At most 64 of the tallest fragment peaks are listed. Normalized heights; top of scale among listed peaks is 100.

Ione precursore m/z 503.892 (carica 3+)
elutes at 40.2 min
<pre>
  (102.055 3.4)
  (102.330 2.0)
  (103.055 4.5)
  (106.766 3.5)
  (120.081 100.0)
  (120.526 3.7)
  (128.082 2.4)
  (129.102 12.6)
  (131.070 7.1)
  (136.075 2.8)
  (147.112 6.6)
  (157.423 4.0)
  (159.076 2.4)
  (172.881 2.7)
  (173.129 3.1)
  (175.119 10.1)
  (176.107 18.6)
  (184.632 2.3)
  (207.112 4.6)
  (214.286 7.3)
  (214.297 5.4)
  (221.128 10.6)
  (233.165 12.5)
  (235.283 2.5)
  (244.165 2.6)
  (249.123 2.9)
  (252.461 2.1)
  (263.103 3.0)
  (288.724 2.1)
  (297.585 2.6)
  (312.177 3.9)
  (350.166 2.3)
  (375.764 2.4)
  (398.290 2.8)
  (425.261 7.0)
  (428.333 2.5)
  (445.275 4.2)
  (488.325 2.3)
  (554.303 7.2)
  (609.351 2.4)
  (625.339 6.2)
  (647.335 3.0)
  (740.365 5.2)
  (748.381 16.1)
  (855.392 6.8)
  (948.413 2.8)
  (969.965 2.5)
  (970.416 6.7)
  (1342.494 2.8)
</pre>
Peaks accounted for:
175.119,y1
312.177,y2
425.261,y3
554.303,y4
625.339,y5
740.365,y6
855.392,y7
970.416,y8
249.123,b2
221.128,a2
159.076,internal-TG
263.103,internal-FD
102.055,immonium E
120.081,immonium F
Sequence: FTGSFDDDAEIHR
Match confidence: 99%
PTMs: none | Formula: C65H92N18O24 | Share of listed intensity explained: 52% | Backbone bonds with an ion: 9 of 12 | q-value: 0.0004 | Organism: Mus musculus | Observed mass: 1508.654 Da | Residues the ladder does not order: F1-T2, G3-F5

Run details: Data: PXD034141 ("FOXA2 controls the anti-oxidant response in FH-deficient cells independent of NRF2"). The sample derives from Mus musculus. Sample details: strain: Fh1fl/fl cell line; material: cells; genotype: wild type (Fh1 floxed); time: 48 hours culture; extract: RIME immunoprecipitation, on-bead tryptic digest. Protein cleavage by trypsin. MS/MS on Q Exactive HF, fragmentation by HCD.